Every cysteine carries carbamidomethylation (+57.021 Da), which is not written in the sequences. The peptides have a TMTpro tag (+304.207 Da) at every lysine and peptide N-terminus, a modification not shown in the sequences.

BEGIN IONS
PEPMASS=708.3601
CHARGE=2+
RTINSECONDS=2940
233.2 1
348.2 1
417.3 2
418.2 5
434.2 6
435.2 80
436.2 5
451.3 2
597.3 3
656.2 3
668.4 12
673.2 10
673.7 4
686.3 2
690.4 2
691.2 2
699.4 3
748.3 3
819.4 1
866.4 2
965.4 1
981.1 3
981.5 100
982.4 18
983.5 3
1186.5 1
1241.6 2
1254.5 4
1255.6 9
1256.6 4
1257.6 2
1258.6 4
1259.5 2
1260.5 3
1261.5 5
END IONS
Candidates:
#1 EYAPTDPYR (0.99)
Modified residues: only the fixed ones; Elemental formula: C58[13C]7H95N13[15N]2O20; Calculated mass: 1414.7053 Da; Mass error: +0.2 ppm; Intensity explained: 79%; Bonds covered: 6 of 8; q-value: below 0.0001; Species: Streptomyces formicae
Ion assignments: y_3 = 435.2 | y_6 = 748.3 | y_7 = 819.4 | y_8 = 982.4 | b_1 = 434.2 | b_2 = 597.3 | b_3 = 668.4 | b_5 = 866.4 | b_6 = 981.5 | b_8 = 1241.6 | y_3-H2O = 417.3 | y_3-NH3 = 418.2 | precursor-H2O(2+) = 699.4 | y_3 M+1 = 436.2 | y_8 M+1 = 983.5

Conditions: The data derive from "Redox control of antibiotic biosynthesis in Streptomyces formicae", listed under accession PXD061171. Sampled organism(s): Streptomyces formicae. Conditions of this sample: material: whole-cell biomass; medium: SFM agar; time: 5 days growth. The peptides come from proteins digested with trypsin. Fragmentation: CID; instrument: Orbitrap Eclipse. Fragment m/z values are accurate only to about 0.5.